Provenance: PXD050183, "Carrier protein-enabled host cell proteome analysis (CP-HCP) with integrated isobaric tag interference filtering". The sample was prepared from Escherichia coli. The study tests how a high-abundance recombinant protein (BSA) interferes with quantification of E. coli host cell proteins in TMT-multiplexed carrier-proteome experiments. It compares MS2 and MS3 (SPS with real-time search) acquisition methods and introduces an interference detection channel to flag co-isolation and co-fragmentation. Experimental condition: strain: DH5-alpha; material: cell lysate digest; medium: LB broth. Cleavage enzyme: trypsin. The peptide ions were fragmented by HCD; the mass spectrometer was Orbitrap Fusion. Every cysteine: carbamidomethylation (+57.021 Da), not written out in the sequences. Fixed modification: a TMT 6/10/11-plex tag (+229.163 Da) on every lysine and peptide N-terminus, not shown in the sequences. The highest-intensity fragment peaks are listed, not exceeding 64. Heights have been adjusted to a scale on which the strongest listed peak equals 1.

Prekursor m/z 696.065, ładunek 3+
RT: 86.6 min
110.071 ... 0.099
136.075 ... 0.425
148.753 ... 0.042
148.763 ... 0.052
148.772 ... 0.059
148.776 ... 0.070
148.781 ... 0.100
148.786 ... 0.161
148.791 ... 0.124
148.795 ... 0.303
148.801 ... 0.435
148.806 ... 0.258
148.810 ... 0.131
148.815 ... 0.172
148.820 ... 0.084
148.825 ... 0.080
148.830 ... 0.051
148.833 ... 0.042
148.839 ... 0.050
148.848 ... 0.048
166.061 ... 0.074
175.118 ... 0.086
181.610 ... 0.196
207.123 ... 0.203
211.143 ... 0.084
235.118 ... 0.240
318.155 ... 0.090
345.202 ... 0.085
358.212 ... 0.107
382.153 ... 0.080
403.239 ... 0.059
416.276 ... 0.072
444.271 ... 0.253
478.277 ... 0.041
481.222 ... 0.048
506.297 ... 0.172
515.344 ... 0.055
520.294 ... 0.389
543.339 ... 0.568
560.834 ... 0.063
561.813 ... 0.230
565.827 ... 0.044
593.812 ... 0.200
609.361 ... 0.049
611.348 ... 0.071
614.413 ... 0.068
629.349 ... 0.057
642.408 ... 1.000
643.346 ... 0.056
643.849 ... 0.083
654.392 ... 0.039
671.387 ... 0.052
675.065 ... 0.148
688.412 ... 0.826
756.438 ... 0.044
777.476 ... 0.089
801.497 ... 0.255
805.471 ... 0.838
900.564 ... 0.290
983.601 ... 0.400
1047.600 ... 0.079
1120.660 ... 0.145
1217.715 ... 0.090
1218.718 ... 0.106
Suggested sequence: DVVVYPHM(+15.99)VIPLFVGR
Match confidence: very high
Mods: oxidation on M8
Molecular formula: C96[13C]4H157N22[15N]O23S
Explained intensity: 67%
Bonds covered: 11 of 15
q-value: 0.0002
Protein: Lon protease (lon, P0A9M0)
Protein positions: 18-33
Taxon: Escherichia coli
Measured neutral mass: 2085.173 Da
Order not shown by the fragments: P6-H7, P11-L12, F13-G15
Ions assigned:
- 175.118: y1
- 478.277: y4
- 688.412: y6
- 801.497: y7
- 900.564: y8
- 1047.600: y9
- 345.202: b1
- 444.271: b2
- 543.339: b3
- 642.408: b4
- 805.471: b5
- 520.294: b7 2+
- 593.812: b8 2+
- 643.346: b9 2+
- 671.387: y6-NH3
- 983.601: y9-CH4SO
- 1120.660: y10-CH4SO
- 1217.715: y11-CH4SO
- 416.276: a2
- 515.344: a3
- 614.413: a4
- 777.476: a5
- 207.123: internal PH-CO
- 211.143: internal IP
- 235.118: internal PH
- 358.212: internal PLF
- 382.153: internal PHM(+15.99)
- 481.222: internal PHM(+15.99)V
- 110.071: Imm-H
- 136.075: Imm-Y
- 643.849: b9 2+ M+1
- 1218.718: y11-CH4SO M+1